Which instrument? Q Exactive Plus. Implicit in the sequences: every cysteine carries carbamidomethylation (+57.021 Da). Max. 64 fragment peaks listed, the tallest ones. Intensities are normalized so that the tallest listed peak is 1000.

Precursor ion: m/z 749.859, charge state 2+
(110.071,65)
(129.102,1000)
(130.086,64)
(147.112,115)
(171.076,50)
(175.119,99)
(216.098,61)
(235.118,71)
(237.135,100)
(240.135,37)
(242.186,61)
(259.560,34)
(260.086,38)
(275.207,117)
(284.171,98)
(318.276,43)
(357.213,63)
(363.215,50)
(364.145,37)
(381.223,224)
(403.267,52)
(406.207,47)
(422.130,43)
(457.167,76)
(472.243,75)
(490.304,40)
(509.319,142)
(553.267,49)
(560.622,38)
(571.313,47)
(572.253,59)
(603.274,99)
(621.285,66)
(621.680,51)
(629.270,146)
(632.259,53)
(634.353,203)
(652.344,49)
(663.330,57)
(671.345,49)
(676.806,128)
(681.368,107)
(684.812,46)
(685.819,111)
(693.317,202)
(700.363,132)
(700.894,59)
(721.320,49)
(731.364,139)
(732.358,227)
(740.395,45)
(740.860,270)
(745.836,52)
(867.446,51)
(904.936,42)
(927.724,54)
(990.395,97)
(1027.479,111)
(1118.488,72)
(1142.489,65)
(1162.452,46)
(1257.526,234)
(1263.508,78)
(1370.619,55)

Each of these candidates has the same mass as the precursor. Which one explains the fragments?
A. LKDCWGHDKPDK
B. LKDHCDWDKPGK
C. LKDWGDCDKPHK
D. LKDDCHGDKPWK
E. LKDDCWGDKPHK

Answer: E
b and y ions matched to peaks: 8 for A, 8 for B, 13 for C, 12 for D and 17 for E.

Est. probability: 99%
Assigned peaks: 129.102 is y(1)-H2O, 740.860 is precursor-H2O++, 1257.526 is y(10), 381.223 is y(3), 693.317 is y(11)++, 629.270 is y(10)++, 509.319 is y(4), 676.806 is b(11)++, 147.112 is y(1), 1027.479 is y(8), 681.368 is y(6), 284.171 is y(2), 990.395 is b(8), 472.243 is b(4), 1118.488 is b(9), 110.071 is immonium H, 1142.489 is y(9), 130.086 is y(1)-NH3, 357.213 is b(3), 242.186 is b(2), 867.446 is y(7), 363.215 is y(3)-H2O